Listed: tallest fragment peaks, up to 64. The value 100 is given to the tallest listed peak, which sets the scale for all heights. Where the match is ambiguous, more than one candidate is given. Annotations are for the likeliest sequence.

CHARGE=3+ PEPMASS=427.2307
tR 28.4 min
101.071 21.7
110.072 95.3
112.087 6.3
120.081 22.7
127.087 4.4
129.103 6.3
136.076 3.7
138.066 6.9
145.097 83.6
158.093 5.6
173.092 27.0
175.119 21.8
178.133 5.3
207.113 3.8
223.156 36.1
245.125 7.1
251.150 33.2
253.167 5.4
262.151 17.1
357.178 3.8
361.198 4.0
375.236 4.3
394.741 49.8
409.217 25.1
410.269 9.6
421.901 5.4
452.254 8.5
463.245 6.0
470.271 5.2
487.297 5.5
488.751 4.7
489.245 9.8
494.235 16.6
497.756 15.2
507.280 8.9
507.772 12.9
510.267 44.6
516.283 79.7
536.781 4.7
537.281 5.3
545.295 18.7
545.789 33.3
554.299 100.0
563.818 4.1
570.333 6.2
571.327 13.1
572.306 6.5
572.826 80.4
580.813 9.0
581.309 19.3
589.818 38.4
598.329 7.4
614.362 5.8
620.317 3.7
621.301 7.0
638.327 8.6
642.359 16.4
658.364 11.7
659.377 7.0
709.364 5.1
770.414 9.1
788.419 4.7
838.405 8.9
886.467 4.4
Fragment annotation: y1+ = 175.119, y2+ = 262.151, y3+ = 409.217, y4+ = 510.267, y5+ = 638.327, y6+ = 709.364, y7+ = 838.405, y8++ = 497.756, y9++ = 554.299, y10++ = 589.818, b2+ = 173.092, b6+ = 642.359, b7+ = 770.414, y1-NH3+ = 158.093, y2-NH3+ = 245.125, y5-H2O+ = 620.317, y5-NH3+ = 621.301, y8-H2O++ = 488.751, y8-NH3++ = 489.245, y9-H2O++ = 545.295, y9-NH3++ = 545.789, y10-H2O++ = 580.813, y10-NH3++ = 581.309, a2+ = 145.097, a6+ = 614.362, int AIRE = 470.271, imm. Q = 101.071, imm. R-NH3 = 112.087, imm. F = 120.081
Peptide matches:
- TAIREAQTFSR [almost certain]
Theoretical neutral mass: 1278.6680 Da; Precursor mass error: +1.7 ppm; Explained intensity: 51%; Cleavages seen: 10 of 10; Residues whose order the peaks leave open: none

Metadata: organism=Homo sapiens. Sample conditions: strain: U2OS; treatment: hydroxyurea; time: 2 h; extract: His10-SUMO-2 conjugate purification (denaturing). The proteins underwent trypsin digestion. Which fragmentation method? HCD.